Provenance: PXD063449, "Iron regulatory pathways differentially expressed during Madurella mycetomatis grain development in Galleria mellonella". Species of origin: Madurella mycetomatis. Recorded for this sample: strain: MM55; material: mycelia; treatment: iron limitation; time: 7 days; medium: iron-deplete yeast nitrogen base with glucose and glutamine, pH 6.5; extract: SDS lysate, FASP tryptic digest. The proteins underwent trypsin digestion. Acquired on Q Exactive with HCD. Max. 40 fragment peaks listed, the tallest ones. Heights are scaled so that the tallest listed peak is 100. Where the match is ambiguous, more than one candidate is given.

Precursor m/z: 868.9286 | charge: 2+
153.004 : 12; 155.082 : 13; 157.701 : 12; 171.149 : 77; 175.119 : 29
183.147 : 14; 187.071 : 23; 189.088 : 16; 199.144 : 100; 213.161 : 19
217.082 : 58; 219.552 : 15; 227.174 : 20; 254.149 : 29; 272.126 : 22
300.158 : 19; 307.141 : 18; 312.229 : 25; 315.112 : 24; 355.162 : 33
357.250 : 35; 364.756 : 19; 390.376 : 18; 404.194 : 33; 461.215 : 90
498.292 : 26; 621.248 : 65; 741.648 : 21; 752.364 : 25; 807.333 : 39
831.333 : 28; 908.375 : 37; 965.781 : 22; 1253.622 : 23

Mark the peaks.
307.141 (y2), 404.194 (y3), 461.215 (y4), 621.248 (y5), 807.333 (y6), 908.375 (y7), 199.144 (b2), 312.229 (b3), 171.149 (a2), 155.082 (internal GP), 187.071 (internal DA), 213.161 (internal VI), 227.174 (internal IL), 300.158 (internal LDA), 315.112 (internal C[Carbamidomethyl]GP)

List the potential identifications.
  VVILDAFATWC[Carbamidomethyl]GPC[Carbamidomethyl]K [high]